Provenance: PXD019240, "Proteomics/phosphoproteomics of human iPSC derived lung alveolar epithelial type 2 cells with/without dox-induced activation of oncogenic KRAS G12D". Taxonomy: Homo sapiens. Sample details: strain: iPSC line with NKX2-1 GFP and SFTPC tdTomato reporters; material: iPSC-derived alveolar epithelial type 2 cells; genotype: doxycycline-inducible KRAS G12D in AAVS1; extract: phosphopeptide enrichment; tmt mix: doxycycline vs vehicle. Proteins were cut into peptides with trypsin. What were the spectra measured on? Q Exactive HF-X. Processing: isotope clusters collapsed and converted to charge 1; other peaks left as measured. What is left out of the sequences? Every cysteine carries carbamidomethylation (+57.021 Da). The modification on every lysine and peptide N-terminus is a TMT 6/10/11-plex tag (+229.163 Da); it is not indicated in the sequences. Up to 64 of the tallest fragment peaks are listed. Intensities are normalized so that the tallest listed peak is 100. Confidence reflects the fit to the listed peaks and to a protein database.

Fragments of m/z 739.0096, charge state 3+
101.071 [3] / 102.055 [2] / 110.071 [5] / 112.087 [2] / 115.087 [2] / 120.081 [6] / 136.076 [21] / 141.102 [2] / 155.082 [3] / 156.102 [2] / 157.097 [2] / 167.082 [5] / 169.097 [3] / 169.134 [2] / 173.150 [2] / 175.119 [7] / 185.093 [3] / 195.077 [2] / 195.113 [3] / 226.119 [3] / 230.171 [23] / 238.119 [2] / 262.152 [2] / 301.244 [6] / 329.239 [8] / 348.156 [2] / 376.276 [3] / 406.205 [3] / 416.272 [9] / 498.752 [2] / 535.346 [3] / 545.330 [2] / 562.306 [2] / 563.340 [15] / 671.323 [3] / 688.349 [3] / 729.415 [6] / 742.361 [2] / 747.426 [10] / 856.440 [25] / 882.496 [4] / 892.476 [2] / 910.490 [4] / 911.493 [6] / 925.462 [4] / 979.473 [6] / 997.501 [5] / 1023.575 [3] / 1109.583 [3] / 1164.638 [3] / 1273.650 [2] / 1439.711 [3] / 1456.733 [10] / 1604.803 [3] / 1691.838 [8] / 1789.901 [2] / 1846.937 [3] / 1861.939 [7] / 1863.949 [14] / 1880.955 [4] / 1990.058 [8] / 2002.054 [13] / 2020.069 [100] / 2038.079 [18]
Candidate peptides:
- VSFPSYLAS[Phospho]PAGS[Phospho]RGSSR (98%)
Monoisotopic mass: 2214.0075 Da
Precursor error: -0.2 ppm
Source protein: Rho guanine nucleotide exchange factor 17 (ARHGEF17, Q96PE2)
Position in protein: 375-392
Observed mass: 2214.007 Da
Order taken from the database: P4-S5, A8-S13, G15-S16
Interpreted peaks: y9-H3PO4 = 856.440; cleaved tag = 230.171; immonium Y = 136.076; b3 = 563.340; b5 = 747.426; b2 = 416.272; b1 = 329.239; y1 = 175.119; immonium F = 120.081; a1 = 301.244; b5-H2O = 729.415; b6 = 910.490; a6 = 882.496; a3 = 535.346; b7 = 1023.575; y7-H3PO4 = 688.349; int(PAG) = 226.119; y4 = 406.205; y5 = 562.306; immonium R-NH3 = 112.087; b3-H2O = 545.330; b6-H2O = 892.476; y2 = 262.152; int(PSY) = 348.156